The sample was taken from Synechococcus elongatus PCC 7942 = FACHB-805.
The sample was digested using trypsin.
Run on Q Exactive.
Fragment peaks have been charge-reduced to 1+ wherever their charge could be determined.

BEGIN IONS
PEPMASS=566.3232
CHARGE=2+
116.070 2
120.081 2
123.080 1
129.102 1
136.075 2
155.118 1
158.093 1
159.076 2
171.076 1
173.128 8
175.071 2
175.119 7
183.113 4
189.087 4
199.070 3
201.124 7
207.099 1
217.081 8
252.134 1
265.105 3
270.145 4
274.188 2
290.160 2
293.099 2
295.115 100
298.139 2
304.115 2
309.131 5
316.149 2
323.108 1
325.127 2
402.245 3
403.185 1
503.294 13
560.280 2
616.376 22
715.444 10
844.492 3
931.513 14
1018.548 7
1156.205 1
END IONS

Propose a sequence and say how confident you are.
- LSSEVITQVR 0.99

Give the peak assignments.
616.376 = y5, 931.513 = y8, 503.294 = y4, 715.444 = y6, 173.128 = a2, 217.081 = internal SE, 201.124 = b2, 1018.548 = y9, 175.119 = y1, 270.145 = b3-H2O, 183.113 = b2-H2O, 189.087 = internal SE-CO, 402.245 = y3, 844.492 = y7, 199.070 = internal SE-H2O, 304.115 = internal SSE, 274.188 = y2, 298.139 = internal SEV-H2O, 316.149 = internal SEV, 175.071 = internal SS, 158.093 = y1-NH3, 403.185 = internal SSEV